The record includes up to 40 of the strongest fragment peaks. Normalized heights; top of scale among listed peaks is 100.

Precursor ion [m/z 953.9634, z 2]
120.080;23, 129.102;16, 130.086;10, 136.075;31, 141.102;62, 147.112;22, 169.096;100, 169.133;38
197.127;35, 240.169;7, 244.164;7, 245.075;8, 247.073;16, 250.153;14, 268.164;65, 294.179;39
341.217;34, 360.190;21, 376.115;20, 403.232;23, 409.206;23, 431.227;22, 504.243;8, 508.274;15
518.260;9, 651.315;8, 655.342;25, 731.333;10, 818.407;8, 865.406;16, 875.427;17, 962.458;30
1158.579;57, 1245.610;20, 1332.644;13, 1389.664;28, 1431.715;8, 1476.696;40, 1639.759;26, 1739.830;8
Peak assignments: 120.080 = immonium F, 129.102 = y1-H2O, 130.086 = y1-NH3, 136.075 = immonium Y, 141.102 = a2, 147.112 = y1, 169.096 = b2, 169.133 = PV-CO internal, 197.127 = PV internal, 240.169 = a3, 250.153 = b3-H2O, 268.164 = b3, 294.179 = y2, 360.190 = PVY internal, 403.232 = a4, 409.206 = y3, 431.227 = b4, 504.243 = PVYSG internal, 508.274 = y4, 518.260 = b5, 651.315 = PVSGYF internal, 655.342 = y5, 731.333 = b8-H2O, 818.407 = y6, 875.427 = y7, 962.458 = y8, 1158.579 = y10, 1245.610 = y11, 1332.644 = y12, 1389.664 = y13, 1476.696 = y14, 1639.759 = y15
Putative peptide: APVYSGSSPVSGYFVDFK
P(correct): 99%
Chemical formula: C90H127N19O27; Theoretical neutral mass: 1905.9149 Da; Explained intensity: 88%; Bonds covered: 15 of 17; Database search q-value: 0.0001; Protein: Myomesin 2 (Myom2, Q14BI5); Position in protein: 835-852; Organism: Mus musculus

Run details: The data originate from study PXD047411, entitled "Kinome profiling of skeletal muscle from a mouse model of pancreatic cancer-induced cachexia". Sample from Mus musculus. Sample conditions: strain: C57BL/6J; material: quadriceps muscle; extract: multiplexed kinase inhibitor bead enrichment. Protein cleavage by trypsin. The peptide ions were fragmented by HCD; the mass spectrometer was Q Exactive HF.